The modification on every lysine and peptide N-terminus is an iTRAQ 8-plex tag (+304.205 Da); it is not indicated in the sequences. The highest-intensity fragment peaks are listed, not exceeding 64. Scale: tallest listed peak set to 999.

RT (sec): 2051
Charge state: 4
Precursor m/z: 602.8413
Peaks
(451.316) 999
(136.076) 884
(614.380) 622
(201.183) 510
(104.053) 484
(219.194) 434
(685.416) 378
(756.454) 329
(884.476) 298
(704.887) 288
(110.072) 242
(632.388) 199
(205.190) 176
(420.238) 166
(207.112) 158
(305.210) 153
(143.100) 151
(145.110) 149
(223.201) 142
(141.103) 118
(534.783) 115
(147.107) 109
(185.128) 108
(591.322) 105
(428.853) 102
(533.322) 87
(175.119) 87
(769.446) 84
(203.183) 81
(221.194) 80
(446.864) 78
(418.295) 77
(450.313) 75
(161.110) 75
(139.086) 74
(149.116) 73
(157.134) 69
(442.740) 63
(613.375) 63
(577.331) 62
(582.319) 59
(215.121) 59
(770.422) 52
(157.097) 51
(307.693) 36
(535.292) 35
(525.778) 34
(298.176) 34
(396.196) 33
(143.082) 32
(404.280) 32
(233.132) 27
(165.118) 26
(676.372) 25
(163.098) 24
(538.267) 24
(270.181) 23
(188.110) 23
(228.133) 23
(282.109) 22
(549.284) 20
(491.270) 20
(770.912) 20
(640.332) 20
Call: DLVHDPSLLGGMIAAYK, probability 0.99
Monoisotopic mass: 2407.3395 Da
Share of listed intensity explained: 64%
Bond coverage: 14 of 16
Ions assigned: 104.053 = imm(M), 110.072 = imm(H), 136.076 = imm(Y), 143.082 = int AA, 157.134 = int IA-28, 185.128 = int IA, 228.133 = int LGG, 298.176 = int PSL, 305.210 = whole tag, 307.693 = y2^2, 420.238 = b1, 442.740 = b5^2, 451.316 = y1, 491.270 = b6^2, 525.778 = b7-18^2, 533.322 = b2, 534.783 = b7^2, 582.319 = b8-18^2, 591.322 = b8^2, 614.380 = y2, 632.388 = b3, 676.372 = b10^2, 685.416 = y3, 704.887 = b11^2, 756.454 = y4, 769.446 = b4, 884.476 = b5

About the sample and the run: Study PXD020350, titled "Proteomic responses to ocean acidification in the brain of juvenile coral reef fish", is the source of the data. The sample was sourced from Acanthochromis polyacanthus. Recorded for this sample: material: whole brain; time: juvenile, 5 weeks old; extract: protein, tryptic peptides, SCX fractionated; mixed channels: control and elevated CO2 (short-term, long-term, inter-generational) for sensitive and tolerant parental phenotypes. Proteins were proteolysed with trypsin. Instrument: Q Exactive HF.